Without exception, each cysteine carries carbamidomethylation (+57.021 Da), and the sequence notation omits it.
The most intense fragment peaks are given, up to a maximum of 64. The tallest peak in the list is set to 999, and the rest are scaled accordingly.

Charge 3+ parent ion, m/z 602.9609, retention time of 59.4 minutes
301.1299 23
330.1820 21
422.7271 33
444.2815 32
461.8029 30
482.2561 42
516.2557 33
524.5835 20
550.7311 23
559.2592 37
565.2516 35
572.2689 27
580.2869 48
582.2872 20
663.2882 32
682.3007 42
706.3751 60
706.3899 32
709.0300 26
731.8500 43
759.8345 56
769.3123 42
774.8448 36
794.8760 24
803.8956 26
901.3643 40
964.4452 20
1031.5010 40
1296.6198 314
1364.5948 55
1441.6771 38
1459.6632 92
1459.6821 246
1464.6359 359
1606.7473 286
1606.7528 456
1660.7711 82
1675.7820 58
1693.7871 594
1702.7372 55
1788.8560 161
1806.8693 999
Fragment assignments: 444.2815: y4; 706.3751: y6 +FD; 1031.5010: y9 +GMH; 516.2557: y9²⁺; 580.2869: y10²⁺ +Q; 1296.6198: y11 +H; 1459.6821: y12 +Y; 1606.7473: y13 +F; 1693.7871: y14 +S; 964.4452: b8; 682.3007: b11²⁺ +HFD; 1464.6359: b12 +T; 1660.7711: b14 +PV; 1441.6771: y12-H2O; 794.8760: y13-H2O²⁺; 1675.7820: y14-H2O; 330.1820: b3-H2O; 1806.8693: precursor; 301.1299: int YH
Sequences that fit:
* LSFYHQGMHFDTPVK (prob. 0.99)
Elemental formula: C84H119N21O22S; Monoisotopic mass: 1805.8559 Da; Precursor mass error: +2.7 ppm; Intensity explained: 70%; Backbone bonds with an ion: 11 of 14; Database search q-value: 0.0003; Order not shown by the fragments: G7-M8, F10-D11, P13-V14

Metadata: The protein sample was treated with trypsin for digestion. Run on timsTOF HT.